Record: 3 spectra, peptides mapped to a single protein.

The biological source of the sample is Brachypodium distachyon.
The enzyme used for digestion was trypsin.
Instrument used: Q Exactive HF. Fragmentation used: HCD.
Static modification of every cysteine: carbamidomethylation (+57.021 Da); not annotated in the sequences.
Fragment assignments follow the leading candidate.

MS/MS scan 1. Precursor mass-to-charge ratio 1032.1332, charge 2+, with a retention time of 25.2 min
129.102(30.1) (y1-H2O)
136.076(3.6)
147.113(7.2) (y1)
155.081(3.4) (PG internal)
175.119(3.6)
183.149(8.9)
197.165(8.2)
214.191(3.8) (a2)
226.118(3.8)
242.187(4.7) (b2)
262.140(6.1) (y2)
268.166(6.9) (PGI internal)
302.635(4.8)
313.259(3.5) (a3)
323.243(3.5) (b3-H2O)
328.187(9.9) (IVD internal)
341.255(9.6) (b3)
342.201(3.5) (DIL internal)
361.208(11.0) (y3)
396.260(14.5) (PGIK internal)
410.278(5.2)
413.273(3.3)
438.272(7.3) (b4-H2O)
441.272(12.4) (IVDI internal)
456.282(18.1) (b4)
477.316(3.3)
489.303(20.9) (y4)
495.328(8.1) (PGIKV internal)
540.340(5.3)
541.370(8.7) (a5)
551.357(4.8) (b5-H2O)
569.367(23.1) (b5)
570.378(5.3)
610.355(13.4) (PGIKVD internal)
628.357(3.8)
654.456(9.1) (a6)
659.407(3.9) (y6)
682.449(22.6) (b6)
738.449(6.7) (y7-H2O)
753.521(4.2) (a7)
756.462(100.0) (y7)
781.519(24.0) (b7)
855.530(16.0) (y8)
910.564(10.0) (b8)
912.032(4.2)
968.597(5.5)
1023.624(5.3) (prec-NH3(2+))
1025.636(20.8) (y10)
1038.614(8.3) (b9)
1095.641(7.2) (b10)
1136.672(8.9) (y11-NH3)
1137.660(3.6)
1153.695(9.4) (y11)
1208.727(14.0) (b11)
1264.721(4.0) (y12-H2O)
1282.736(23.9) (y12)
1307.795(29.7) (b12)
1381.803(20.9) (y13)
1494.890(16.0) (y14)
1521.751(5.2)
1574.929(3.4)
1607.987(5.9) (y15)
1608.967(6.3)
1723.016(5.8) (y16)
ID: KIVDILVEQGIVPGIKVDK
Probability correct: 0.99

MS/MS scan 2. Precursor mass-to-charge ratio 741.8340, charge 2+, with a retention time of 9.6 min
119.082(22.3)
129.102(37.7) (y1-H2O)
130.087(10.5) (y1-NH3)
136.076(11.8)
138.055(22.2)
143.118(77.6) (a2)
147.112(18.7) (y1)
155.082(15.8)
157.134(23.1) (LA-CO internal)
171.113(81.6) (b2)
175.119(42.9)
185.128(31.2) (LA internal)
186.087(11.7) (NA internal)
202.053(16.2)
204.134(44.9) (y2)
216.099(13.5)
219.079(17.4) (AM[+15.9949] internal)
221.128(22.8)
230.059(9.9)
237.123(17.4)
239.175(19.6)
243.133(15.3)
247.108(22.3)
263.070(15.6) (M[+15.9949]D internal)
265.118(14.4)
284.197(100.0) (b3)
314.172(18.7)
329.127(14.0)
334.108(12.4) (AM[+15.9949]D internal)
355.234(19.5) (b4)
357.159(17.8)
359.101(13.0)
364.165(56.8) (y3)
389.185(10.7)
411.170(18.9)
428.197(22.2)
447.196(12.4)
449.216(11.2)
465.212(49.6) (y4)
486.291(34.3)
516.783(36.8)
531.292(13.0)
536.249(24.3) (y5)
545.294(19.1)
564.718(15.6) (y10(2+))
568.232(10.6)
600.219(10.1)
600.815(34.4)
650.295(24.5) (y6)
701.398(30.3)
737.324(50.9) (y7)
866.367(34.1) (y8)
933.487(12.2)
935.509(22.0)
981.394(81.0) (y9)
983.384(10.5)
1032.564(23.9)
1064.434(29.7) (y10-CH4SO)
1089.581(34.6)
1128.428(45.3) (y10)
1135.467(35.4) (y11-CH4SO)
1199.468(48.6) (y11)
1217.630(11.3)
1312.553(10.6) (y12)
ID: GILAM[+15.9949]DESNATCGK
Probability correct: 0.99

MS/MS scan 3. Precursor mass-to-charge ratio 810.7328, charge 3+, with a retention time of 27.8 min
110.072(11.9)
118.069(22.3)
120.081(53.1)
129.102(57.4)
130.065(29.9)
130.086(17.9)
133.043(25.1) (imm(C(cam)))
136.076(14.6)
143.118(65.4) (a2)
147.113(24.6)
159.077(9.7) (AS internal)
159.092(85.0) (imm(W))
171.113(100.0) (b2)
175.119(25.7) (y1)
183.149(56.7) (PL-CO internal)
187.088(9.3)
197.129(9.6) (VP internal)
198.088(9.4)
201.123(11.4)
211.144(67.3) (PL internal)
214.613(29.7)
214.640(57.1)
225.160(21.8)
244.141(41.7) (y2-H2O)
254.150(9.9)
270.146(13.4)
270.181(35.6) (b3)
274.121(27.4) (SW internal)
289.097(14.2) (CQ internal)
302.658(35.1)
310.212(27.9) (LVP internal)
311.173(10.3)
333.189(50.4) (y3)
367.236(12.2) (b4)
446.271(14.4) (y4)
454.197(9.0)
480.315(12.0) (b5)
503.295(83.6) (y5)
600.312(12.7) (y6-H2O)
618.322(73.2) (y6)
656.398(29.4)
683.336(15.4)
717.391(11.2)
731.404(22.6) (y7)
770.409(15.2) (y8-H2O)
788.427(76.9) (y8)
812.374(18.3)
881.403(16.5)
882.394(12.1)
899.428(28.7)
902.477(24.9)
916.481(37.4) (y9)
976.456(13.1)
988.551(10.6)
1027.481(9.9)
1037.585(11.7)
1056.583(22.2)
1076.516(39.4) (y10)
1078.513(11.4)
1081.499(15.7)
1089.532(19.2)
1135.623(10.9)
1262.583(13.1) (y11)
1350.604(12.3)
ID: GLVPLVGSNDESWCQGLDGLASR
Probability correct: 0.99

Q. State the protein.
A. Fructose-bisphosphate aldolase (LOC100836194, I1IN47).

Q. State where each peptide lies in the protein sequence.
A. GILAMDESNATCGK (58-71), KIVDILVEQGIVPGIKVDK (121-139), GLVPLVGSNDESWCQGLDGLASR (140-162).

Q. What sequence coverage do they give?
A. 56 of 388 residues; coverage 14%.